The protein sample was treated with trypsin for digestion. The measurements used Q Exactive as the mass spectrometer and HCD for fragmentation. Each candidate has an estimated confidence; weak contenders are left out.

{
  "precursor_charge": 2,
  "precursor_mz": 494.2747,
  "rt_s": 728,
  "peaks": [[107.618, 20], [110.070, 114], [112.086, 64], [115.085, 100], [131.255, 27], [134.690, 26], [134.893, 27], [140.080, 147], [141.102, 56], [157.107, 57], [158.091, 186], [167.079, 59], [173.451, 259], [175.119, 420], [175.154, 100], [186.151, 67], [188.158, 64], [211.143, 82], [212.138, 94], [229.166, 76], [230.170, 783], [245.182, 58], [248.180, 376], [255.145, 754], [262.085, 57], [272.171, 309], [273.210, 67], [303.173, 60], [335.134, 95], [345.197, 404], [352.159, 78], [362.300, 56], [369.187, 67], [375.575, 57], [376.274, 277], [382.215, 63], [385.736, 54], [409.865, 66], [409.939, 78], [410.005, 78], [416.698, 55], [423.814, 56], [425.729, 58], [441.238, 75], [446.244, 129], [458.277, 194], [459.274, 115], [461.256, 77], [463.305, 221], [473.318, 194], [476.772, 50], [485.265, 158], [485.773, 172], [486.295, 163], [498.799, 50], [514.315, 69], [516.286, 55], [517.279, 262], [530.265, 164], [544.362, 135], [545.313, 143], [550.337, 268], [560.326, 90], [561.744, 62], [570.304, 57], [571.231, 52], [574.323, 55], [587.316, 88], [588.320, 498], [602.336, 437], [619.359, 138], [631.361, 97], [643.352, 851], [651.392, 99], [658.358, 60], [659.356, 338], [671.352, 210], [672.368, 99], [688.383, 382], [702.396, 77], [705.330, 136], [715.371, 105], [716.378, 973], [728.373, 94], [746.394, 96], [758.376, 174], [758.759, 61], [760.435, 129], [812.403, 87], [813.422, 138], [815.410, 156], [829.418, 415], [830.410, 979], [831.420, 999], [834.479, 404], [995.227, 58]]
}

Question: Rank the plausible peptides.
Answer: (+229.16)-DISGNPR (prob. 98%)

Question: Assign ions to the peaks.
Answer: Imm-R-NH3 112.086, y1-H2O 157.107, y1-NH3 158.091, y1 175.119, whole tag 230.170, y2-NH3 255.145, y2 272.171, b1 345.197, y3-NH3 369.187, b2 458.277, p-H2O(2+) 485.265, y5 530.265, b3 545.313, b4 602.336, y6 643.352, a5 688.383, b5 716.378, b6 813.422